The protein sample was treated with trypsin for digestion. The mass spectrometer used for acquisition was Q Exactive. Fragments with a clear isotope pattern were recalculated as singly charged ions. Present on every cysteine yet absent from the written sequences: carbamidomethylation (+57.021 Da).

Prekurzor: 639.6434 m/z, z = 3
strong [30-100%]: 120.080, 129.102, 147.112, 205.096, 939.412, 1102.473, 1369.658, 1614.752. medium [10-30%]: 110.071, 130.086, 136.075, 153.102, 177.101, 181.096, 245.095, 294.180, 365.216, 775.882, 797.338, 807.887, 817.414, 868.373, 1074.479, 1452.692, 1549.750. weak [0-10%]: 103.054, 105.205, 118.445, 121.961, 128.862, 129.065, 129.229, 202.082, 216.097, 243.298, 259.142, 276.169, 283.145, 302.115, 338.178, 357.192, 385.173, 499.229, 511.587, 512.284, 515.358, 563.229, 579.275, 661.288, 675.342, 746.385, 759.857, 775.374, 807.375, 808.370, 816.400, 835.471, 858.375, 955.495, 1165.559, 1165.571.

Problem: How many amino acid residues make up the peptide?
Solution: Residues: 18.

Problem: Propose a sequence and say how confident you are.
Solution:
  FGVPM(ox)GFGGPHAAYFAFK: almost certain

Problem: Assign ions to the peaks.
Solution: 110.071: immonium H, 120.080: immonium F, 129.102: y1-H2O, 130.086: y1-NH3, 136.075: immonium Y, 147.112: y1, 177.101: a2, 205.096: b2, 245.095: internal PM(ox), 276.169: a3, 294.180: y2, 302.115: internal PM(ox)G, 338.178: y5++, 365.216: y3, 512.284: y4, 563.229: internal PM(ox)GFGG, 675.342: y5, 746.385: y6, 775.374: y15-CH4SO++, 775.882: y15-CH4SO++ iso1, 807.375: y15++, 817.414: y7, 1165.571: y11, 1369.658: y13, 1452.692: y14-CH4SO, 1549.750: y15-CH4SO

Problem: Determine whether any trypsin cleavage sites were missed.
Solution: None were missed.

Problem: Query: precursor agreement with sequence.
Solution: The m/z should be 639.6433 in theory, so the error is +0.2 ppm.

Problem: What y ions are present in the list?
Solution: y1, y2, y3, y4, y5, y6, y7, y11, y13 and y15.

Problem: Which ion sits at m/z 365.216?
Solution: The ion y3 gives the peak at m/z 365.216; it corresponds to the last 3 residues (AFK), charge 1+.